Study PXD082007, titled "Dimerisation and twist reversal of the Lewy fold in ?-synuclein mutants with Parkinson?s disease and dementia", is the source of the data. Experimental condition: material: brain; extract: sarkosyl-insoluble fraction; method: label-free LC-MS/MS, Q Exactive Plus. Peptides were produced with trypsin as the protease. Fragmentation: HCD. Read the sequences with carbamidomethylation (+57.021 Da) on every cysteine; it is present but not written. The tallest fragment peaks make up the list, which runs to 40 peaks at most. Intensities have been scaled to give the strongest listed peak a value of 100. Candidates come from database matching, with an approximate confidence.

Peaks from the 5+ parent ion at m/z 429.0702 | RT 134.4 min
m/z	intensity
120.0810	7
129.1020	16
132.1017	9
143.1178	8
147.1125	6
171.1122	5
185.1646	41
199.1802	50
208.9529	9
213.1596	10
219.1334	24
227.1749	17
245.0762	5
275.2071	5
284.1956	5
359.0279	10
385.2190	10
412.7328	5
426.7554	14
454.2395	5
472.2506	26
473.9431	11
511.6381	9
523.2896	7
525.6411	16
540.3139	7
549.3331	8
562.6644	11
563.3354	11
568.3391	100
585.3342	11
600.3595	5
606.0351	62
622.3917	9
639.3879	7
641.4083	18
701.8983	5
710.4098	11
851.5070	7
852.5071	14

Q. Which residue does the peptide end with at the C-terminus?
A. K, that is, lysine.

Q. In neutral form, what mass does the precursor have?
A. Taking the proton mass 1.00728 off the m/z and then multiplying by 5 gives 2140.315 Da.

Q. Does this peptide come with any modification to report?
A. Negative.

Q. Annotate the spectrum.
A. 147.1125 y1, 641.4083 y5, 852.5071 y7, 426.7554 y7 2+, 710.4098 y12 2+, 473.9431 y12 3+, 511.6381 y13 3+, 549.3331 y14 3+, 568.3391 y15 3+, 606.0351 y16 3+, 227.1749 b2, 129.1020 y1-H2O, 701.8983 y12-NH3 2+, 199.1802 a2, 143.1178 int(LG-CO), 171.1122 int(LG), 185.1646 int(IV-CO), 213.1596 int(IV), 284.1956 int(LGL)

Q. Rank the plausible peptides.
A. IIVLGLLPRGEKPNPLRQK
Match probability: 0.99

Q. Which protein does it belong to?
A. Platelet-activating factor acetylhydrolase IB subunit alpha2 (PAFAH1B2, P68402), residues 134 to 152.

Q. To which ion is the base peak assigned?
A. m/z 568.3391 is y15 3+: the last 15 residues (GLLPRGEKPNPLRQK), charge 3+.

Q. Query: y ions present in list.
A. y1, y5, y7, y12, y13, y14, y15 and y16.